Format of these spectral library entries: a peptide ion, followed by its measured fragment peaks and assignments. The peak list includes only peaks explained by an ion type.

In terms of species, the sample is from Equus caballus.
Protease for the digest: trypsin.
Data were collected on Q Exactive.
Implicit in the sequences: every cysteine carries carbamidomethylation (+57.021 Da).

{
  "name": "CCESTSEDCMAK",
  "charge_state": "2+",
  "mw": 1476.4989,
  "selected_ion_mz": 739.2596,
  "x": [102.055, 104.053, 129.103, 130.087, 133.043, 147.113, 171.076, 189.087, 199.072, 217.082, 218.150, 262.086, 264.084, 276.065, 290.081, 292.079, 293.074, 321.069, 349.191, 363.117, 405.108, 450.112, 509.222, 624.249, 753.291, 840.324, 941.370, 1028.405, 1139.432, 1157.447],
  "y": [11, 8, 29, 17, 100, 28, 10, 9, 16, 5, 33, 8, 8, 11, 19, 9, 21, 72, 16, 7, 7, 33, 41, 24, 13, 43, 31, 48, 13, 33],
  "ann": ["immonium E", "immonium M", "y1-H2O", "y1-NH3", "a1", "y1", "internal-ST-H2O", "internal-ST", "internal-ES-H2O", "internal-ES", "y2", "internal-CE-CO", "internal-CM-CO", "internal-DC", "internal-CE", "internal-CM", "a2", "b2", "y3", "internal-CMA", "internal-EDC", "b3", "y4", "y5", "y6", "y7", "y8", "y9", "y10-H2O", "y10"]
}
Conf.: almost certain